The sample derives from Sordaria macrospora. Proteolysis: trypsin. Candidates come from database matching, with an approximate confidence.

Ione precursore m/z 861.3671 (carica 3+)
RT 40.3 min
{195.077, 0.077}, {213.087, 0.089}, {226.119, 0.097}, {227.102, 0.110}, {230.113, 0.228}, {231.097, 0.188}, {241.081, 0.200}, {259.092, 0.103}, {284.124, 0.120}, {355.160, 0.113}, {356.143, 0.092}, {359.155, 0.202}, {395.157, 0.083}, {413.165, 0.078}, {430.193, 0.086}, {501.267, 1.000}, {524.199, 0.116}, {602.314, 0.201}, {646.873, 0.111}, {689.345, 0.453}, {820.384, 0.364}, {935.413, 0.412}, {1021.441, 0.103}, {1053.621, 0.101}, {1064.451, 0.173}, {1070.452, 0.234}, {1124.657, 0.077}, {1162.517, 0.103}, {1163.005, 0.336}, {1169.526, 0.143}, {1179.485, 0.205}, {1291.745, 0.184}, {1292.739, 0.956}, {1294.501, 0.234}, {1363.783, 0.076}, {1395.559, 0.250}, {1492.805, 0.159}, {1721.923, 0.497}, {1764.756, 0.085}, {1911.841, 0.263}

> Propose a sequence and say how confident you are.
EEGPEEFRNVTDDEDMSTPQEK
ID confidence: 0.99
Next best: -

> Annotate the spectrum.
int. PQ = 226.119; int. PE = 227.102; a2 = 231.097; b2-H2O = 241.081; b2 = 259.092; int. EGP = 284.124; int. PQE = 355.160; int. PEE = 356.143; b4-H2O = 395.157; b4 = 413.165; int. NVTD = 430.193; y4 = 501.267; b5-H2O = 524.199; y5 = 602.314; y6 = 689.345; y7 = 820.384; y8 = 935.413; y9 = 1064.451; b9-H2O = 1070.452; y20++ = 1162.517; b10-H2O = 1169.526; y10 = 1179.485; y11 = 1294.501; y12 = 1395.559; y15 = 1764.756; y16 = 1911.841

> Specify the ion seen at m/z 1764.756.
The ion observed at m/z 1764.756 is y15. It represents the last 15 residues (RNVTDDEDMSTPQEK), charge 1+.

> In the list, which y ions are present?
y4, y5, y6, y7, y8, y9, y10, y11, y12, y15, y16 and y20.

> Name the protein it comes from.
Aspartate--tRNA ligase, cytoplasmic (SMACR_00193, A0A8S9A0Y6), residues 437 to 458.

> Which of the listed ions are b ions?
b2 and b4.